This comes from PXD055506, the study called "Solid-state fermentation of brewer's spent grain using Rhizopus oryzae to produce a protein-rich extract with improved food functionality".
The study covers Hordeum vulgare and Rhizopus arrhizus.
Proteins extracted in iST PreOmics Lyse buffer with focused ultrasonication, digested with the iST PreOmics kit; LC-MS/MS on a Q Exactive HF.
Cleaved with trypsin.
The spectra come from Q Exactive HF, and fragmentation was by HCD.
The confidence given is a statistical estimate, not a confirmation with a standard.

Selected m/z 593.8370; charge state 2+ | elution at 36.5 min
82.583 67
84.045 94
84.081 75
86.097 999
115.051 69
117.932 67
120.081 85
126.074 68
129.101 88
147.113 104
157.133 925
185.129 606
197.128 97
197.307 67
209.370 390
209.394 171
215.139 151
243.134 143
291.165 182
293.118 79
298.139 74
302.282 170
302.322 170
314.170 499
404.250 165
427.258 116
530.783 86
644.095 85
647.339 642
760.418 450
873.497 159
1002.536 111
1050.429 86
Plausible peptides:
#1 AIELLGGELGSK - 0.99
Mods: none | Error: -0.9 ppm | Matched intensity: 76% | Backbone bonds with an ion: 7 of 11 | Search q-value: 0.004 | Neutral mass: 1185.659 Da
Fragment ions:
ion	m/z
y1	147.11
y3	291.17
y4	404.25
y7	647.34
y8	760.42
y9	873.50
y10	1002.54
b2	185.13
b3	314.17
b4	427.26
y1-18	129.10
a2	157.13
internal GG	115.05
internal IE-28	215.14
internal IE	243.13
Imm-E-18	84.05
Imm-K-17	84.08
Imm-L/I	86.10